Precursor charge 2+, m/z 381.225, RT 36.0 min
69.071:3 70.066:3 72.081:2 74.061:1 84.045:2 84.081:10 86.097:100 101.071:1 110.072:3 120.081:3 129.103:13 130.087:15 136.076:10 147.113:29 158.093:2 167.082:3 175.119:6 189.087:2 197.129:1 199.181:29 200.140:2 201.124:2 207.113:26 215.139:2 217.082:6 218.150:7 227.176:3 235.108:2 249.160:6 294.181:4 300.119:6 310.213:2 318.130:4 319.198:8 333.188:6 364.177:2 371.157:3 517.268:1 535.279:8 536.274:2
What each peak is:
147.113: y1 +K
218.150: y2 +A
319.198: y3 +T
227.176: b2 +LI
129.103: y1-18
130.087: y1-17
200.140: y2-18
201.124: y2-17
199.181: a2
189.087: SE-28 internal
217.082: SE internal
300.119: SET-18 internal
318.130: SET internal
74.061: T immonium
84.045: E-18 immonium
84.081: K-17 immonium
86.097: L/I immonium
Leading candidate: LISETAK
Estimated confidence: 0.95
Chemical formula: C33H60N8O12 | Calculated mass: 760.4331 Da | Matched intensity: 70% | Observed mass: 760.435 Da

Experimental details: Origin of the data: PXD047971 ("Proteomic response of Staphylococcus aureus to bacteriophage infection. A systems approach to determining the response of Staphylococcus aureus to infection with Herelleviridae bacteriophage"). In terms of species, the sample is from Staphylococcus aureus. The sample: strain: SA191REV (sequence type 239); material: cells; medium: LB. Digestion: trypsin. The experiment used Q Exactive HF as its mass spectrometer.